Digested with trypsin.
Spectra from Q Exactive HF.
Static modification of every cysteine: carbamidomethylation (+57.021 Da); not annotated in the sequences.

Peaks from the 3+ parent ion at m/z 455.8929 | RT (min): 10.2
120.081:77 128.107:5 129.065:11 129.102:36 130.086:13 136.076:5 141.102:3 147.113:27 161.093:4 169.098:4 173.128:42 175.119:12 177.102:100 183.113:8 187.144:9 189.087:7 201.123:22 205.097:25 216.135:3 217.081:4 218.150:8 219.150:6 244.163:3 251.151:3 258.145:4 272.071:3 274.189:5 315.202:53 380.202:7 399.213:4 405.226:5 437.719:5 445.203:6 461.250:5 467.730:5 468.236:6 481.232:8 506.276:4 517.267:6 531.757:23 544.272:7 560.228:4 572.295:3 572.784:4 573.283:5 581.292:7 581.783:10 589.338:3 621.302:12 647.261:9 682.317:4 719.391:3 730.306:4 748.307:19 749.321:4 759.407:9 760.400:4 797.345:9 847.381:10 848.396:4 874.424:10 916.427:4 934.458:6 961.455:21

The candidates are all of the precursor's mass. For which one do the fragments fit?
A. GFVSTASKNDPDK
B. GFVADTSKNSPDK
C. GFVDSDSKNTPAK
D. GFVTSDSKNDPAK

D. Ion types: b and y; matched: 6 for A, 4 for B, 6 for C and 12 for D.

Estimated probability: 99%
Peak annotations: y1 = 147.113, y2 = 218.150, y3 = 315.202, y5 = 544.272, y7(2+) = 380.202, y8 = 874.424, y8(2+) = 437.719, y9 = 961.455, y9(2+) = 481.232, y10(2+) = 531.757, y11(2+) = 581.292, b2 = 205.097, y1-H2O = 129.102, y1-NH3 = 130.086, y2-NH3 = 201.123, a2 = 177.102, int PA-CO = 141.102, int TS-CO = 161.093, int PA = 169.098, int TS = 189.087, int SK = 216.135, int DSKN = 445.203, immonium F = 120.081